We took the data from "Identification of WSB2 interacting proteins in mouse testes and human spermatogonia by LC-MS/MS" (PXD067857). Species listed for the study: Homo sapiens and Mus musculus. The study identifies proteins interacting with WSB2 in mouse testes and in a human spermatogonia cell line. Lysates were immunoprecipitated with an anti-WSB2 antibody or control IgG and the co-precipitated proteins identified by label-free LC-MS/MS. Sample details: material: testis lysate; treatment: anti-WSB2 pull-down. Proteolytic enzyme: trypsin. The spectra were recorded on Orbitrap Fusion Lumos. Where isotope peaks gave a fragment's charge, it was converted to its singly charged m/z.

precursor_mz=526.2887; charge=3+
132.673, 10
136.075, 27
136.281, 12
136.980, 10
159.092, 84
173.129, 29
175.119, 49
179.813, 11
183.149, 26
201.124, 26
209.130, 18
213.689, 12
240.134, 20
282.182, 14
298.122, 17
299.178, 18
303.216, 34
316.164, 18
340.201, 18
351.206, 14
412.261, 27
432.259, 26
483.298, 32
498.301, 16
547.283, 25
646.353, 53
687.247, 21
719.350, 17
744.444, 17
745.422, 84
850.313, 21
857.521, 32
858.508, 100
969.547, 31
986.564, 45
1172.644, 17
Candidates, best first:
1. LSGFWQLVVDEKR (confidence 99%)
Mods: none; Elemental formula: C73H113N19O20; Calculated mass: 1575.8409 Da; Precursor mass error: +2.1 ppm; Matched intensity: 62%; Backbone bonds with an ion: 10 of 12; Organism: Mus musculus; Order taken from the database: L1-S2, G3-F4
Matched peaks:
- 175.119: y1
- 303.216: y2
- 432.259: y3
- 547.283: y4
- 646.353: y5
- 745.422: y6
- 858.508: y7
- 986.564: y8
- 1172.644: y9
- 201.124: b2
- 719.350: b6
- 969.547: y8-NH3
- 240.134: b3-H2O
- 173.129: a2
- 159.092: imm. W